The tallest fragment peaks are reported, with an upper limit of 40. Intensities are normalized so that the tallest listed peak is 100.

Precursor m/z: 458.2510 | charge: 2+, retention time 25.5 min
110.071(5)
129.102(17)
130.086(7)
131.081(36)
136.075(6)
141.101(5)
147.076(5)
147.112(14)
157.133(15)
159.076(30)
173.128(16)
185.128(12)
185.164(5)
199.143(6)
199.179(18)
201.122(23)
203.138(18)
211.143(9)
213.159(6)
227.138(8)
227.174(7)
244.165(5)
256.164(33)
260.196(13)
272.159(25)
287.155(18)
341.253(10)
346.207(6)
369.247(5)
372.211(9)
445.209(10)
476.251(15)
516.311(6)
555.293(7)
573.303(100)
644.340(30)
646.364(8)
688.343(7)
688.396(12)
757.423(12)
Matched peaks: 129.102: y1-H2O; 130.086: y1-NH3; 131.081: a2; 147.112: y1; 157.133: int. AL-CO; 159.076: b2; 185.128: int. AL; 244.165: a3; 256.164: int. ALA; 272.159: b3; 287.155: y5²⁺; 476.251: y4; 555.293: y5-H2O; 573.303: y5; 644.340: y6; 757.423: y7
Candidate sequences:
1) SALAPPTMK (very strong)
Modifications: none
Explained intensity: 63%
Bonds covered: 5 of 8
Observed mass: 914.487 Da

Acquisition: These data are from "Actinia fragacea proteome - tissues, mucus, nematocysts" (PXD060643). The sample is from Actinia fragacea. The enzyme used for digestion was trypsin. Instrument: Q Exactive HF (fragmentation by HCD).